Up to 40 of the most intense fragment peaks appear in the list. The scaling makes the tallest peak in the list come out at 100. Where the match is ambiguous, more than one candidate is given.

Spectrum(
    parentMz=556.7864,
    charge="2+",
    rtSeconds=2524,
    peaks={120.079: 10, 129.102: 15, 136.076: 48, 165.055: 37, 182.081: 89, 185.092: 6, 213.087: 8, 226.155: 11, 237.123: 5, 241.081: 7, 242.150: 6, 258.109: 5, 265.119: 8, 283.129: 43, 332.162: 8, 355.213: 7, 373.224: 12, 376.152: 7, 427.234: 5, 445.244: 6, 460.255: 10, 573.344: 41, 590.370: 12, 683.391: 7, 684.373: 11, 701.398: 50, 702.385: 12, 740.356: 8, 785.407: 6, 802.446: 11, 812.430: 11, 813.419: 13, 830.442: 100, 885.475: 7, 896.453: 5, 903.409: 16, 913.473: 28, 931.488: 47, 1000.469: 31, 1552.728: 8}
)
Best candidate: KPFSLQETY
ID confidence: 0.99
PTMs: none
Bond coverage: 7 of 8
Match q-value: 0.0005
Observed mass: 1111.558 Da
Residues whose order the peaks leave open: K1-P2
Peak assignments: immonium F (120.08), immonium Y (136.08), y1 (182.08), b2 (226.16), internal LQ (242.15), internal QE (258.11), y2-H2O (265.12), y2 (283.13), internal PFS (332.16), b3-H2O (355.21), b3 (373.22), internal PFSL (445.24), b4 (460.26), b5 (573.34), b6-H2O (683.39), b6-NH3 (684.37), b6 (701.40), a7 (802.45), b7-H2O (812.43), b7-NH3 (813.42), b7 (830.44), b8-H2O (913.47), b8 (931.49)

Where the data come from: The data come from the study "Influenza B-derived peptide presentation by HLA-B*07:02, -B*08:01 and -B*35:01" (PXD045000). Species: Homo sapiens. Recorded for this sample: strain: C1R.B*35:01; material: B-lymphoblastoid cells; genotype: transfected with HLA-B*35:01; treatment: uninfected; extract: HLA class I peptides immunopurified with W6/32 antibody; fraction: pool 7. The peptides under study were measured in the absence of a protease digestion step. The instrument in this experiment was Q Exactive.